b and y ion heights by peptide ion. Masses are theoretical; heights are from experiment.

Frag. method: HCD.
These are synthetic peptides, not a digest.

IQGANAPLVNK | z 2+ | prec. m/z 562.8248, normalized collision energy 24
{147.113, 2} "y1"
{242.150, 47} "b2"
{261.156, 11} "y2"
{299.171, 6} "b3"
{360.224, 4} "y3"
{370.208, 4} "b4"
{378.224, 1} "y7++"
{473.308, 1} "y4"
{484.251, 2} "b5"
{506.283, 24} "y10++"
{555.289, 4} "b6"
{570.361, 18} "y5"
{641.398, 6} "y6"
{652.341, 1} "b7"
{755.441, 13} "y7"
{765.425, 2} "b8"
{826.478, 5} "y8"
{864.494, 3} "b9"
{883.500, 100} "y9"
{978.537, 1} "b10"
{1011.558, 2} "y10"

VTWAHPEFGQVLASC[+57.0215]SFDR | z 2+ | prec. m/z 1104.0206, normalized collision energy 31
{175.119, 15} "y1"
{387.203, 4} "b3"
{458.240, 14} "b4"
{595.299, 40} "b5"
{771.309, 4} "y6"
{806.875, 15} "y14++"
{842.346, 5} "y7"
{875.404, 32} "y15++"
{910.923, 3} "y16++"
{955.430, 13} "y8"
{1003.963, 12} "y17++"
{1054.486, 12} "y18++"
{1054.499, 12} "y9"
{1153.542, 3} "b10"
{1239.579, 19} "y11"
{1386.647, 11} "y12"
{1436.732, 3} "b13"
{1515.690, 4} "y13"
{1612.742, 100} "y14"
{1749.801, 10} "y15"

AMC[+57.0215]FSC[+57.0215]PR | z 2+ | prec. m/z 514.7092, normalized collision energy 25
{175.119, 7} "y1"
{203.085, 20} "b2"
{272.172, 11} "y2"
{363.116, 29} "b3"
{413.670, 77} "y6++"
{432.202, 12} "y3"
{479.191, 15} "y7++"
{519.234, 53} "y4"
{666.303, 67} "y5"
{826.333, 100} "y6"

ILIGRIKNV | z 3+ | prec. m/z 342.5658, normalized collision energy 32
{118.086, 6} "y1"
{227.175, 11} "b2"
{232.129, 7} "y2"
{343.719, 2} "y6++"
{360.224, 4} "y3"
{400.261, 15} "y7++"
{456.803, 3} "y8++"
{473.308, 2} "y4"
{629.409, 2} "y5"
{686.431, 100} "y6"
{799.515, 38} "y7"

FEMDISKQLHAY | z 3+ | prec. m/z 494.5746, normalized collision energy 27
{182.081, 8} "y1"
{253.118, 12} "y2"
{277.118, 32} "b2"
{380.211, 2} "y6++"
{390.177, 10} "y3"
{408.159, 1} "b3"
{423.727, 6} "y7++"
{480.269, 17} "y8++"
{490.231, 1} "b8++"
{503.261, 4} "y4"
{523.186, 5} "b4"
{537.783, 17} "y9++"
{546.773, 1} "b9++"
{603.303, 100} "y10++"
{615.303, 4} "b10++"
{631.320, 6} "y5"
{636.270, 1} "b5"
{650.821, 2} "b11++"
{667.824, 54} "y11++"
{723.302, 1} "b6"
{759.415, 6} "y6"
{846.447, 14} "y7"
{851.397, 1} "b7"
{959.531, 3} "y8"
{979.455, 1} "b8"
{1074.558, 4} "y9"
{1092.539, 1} "b9"

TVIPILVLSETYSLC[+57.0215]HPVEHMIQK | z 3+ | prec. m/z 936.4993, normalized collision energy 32
{201.123, 100} "b2"
{275.171, 10} "y2"
{314.207, 9} "b3"
{388.255, 9} "y3"
{411.260, 4} "b4"
{519.296, 4} "y4"
{656.355, 9} "y5"
{696.350, 4} "y11++"
{785.397, 9} "y6"
{821.397, 5} "y13++"
{871.921, 7} "y14++"
{936.443, 33} "y15++"
{979.959, 27} "y16++"
{981.519, 30} "y8"
{1036.501, 29} "y17++"
{1086.035, 26} "y18++"
{1118.578, 7} "y9"
{1142.577, 35} "y19++"
{1199.119, 6} "y20++"
{1247.645, 29} "y21++"
{1278.608, 12} "y10"
{1391.692, 5} "y11"
{1478.724, 10} "y12"
{1641.788, 6} "y13"
{1742.835, 7} "y14"
{1958.910, 6} "y16"

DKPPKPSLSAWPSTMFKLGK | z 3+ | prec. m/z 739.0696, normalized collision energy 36
{147.113, 32} "y1"
{204.134, 20} "y2"
{244.129, 32} "b2"
{317.218, 26} "y3"
{341.182, 10} "b3"
{362.215, 2} "y6++"
{438.235, 7} "b4"
{445.313, 24} "y4"
{456.255, 10} "y8++"
{504.781, 77} "y9++"
{511.287, 4} "b10++"
{566.330, 4} "b5"
{592.382, 26} "y5"
{597.821, 7} "y10++"
{604.327, 4} "b11++"
{723.422, 15} "y6"
{733.397, 4} "y13++"
{824.470, 23} "y7"
{889.487, 3} "y16++"
{911.502, 35} "y8"
{938.013, 5} "y17++"
{950.531, 3} "b9"
{986.540, 29} "y18++"
{1008.555, 100} "y9"
{1021.568, 42} "b10"
{1194.634, 5} "y10"
{1207.647, 17} "b11"

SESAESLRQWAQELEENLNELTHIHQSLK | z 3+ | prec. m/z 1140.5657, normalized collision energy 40
{147.113, 39} "y1"
{217.082, 65} "b2"
{260.197, 23} "y2"
{304.114, 31} "b3"
{347.229, 30} "y3"
{375.151, 11} "b4"
{475.287, 33} "y4"
{612.346, 100} "y5"
{623.297, 15} "b11++"
{725.430, 31} "y6"
{751.847, 16} "b13++"
{860.411, 47} "b8"
{862.489, 32} "y7"
{963.537, 28} "y8"
{988.469, 25} "b9"
{1174.549, 40} "b10"
{1245.586, 49} "b11"
{1319.707, 23} "y11"
{1373.644, 20} "b12"
{1502.687, 29} "b13"

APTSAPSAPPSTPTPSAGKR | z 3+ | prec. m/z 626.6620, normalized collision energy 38
{169.097, 25} "b2"
{175.119, 34} "y1"
{259.656, 2} "y5++"
{270.145, 10} "b3"
{303.214, 2} "y2"
{308.182, 27} "y6++"
{357.177, 17} "b4"
{358.706, 4} "y7++"
{360.235, 5} "y3"
{407.233, 10} "y8++"
{428.214, 20} "b5"
{431.272, 6} "y4"
{457.756, 5} "y9++"
{518.305, 17} "y5"
{525.267, 3} "b6"
{549.799, 7} "y11++"
{598.325, 69} "y12++"
{612.299, 12} "b7"
{615.357, 100} "y6"
{683.336, 42} "b8"
{716.405, 18} "y7"
{725.886, 3} "y15++"
{780.389, 3} "b9"
{813.458, 96} "y8"
{914.505, 8} "y9"
{1001.537, 12} "y10"
{1065.521, 4} "b12"
{1098.590, 27} "y11"
{1195.643, 11} "y12"

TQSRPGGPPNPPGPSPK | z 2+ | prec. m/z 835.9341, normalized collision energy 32
{147.113, 4} "y1"
{230.114, 7} "b2"
{244.166, 39} "y2"
{428.250, 11} "y4"
{473.247, 22} "b4"
{485.272, 7} "y5"
{496.749, 7} "b10++"
{545.275, 3} "b11++"
{582.325, 18} "y6"
{599.814, 4} "y13++"
{670.839, 4} "b14++"
{679.377, 95} "y7"
{684.342, 8} "b7"
{721.381, 6} "y15++"
{781.395, 4} "b8"
{793.420, 4} "y8"
{987.526, 5} "y10"
{992.491, 100} "b10"
{1089.544, 12} "b11"
{1198.621, 20} "y13"
{1243.618, 13} "b13"
{1427.703, 17} "b15"
{1441.755, 3} "y15"

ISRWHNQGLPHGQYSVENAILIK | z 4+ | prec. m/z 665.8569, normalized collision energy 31
{147.113, 63} "y1"
{201.123, 22} "b2"
{260.197, 40} "y2"
{340.685, 29} "b5++"
{373.281, 39} "y3"
{397.706, 37} "b6++"
{442.899, 17} "b11+++"
{461.736, 42} "b7++"
{461.906, 14} "b12+++"
{490.246, 30} "b8++"
{504.592, 100} "b13+++"
{546.789, 28} "b9++"
{557.402, 17} "y5"
{558.946, 19} "b14+++"
{587.957, 35} "b15+++"
{620.980, 9} "b16+++"
{663.844, 41} "b11++"
{663.994, 25} "b17+++"
{671.445, 28} "y6"
{680.363, 50} "b5"
{692.355, 19} "b12++"
{702.008, 49} "b18+++"
{725.688, 50} "b19+++"
{756.384, 24} "b13++"
{784.925, 19} "y14++"
{794.406, 15} "b6"
{800.488, 45} "y7"
{837.916, 12} "b14++"
{849.779, 21} "y22+++"
{869.978, 14} "y16++"
{881.432, 28} "b15++"
{899.556, 31} "y8"
{922.464, 19} "b7"
{986.588, 48} "y9"
{995.488, 31} "b17++"
{1052.509, 24} "b18++"
{1088.028, 45} "b19++"
{1092.570, 32} "b9"
{1144.570, 14} "b20++"
{1149.651, 29} "y10"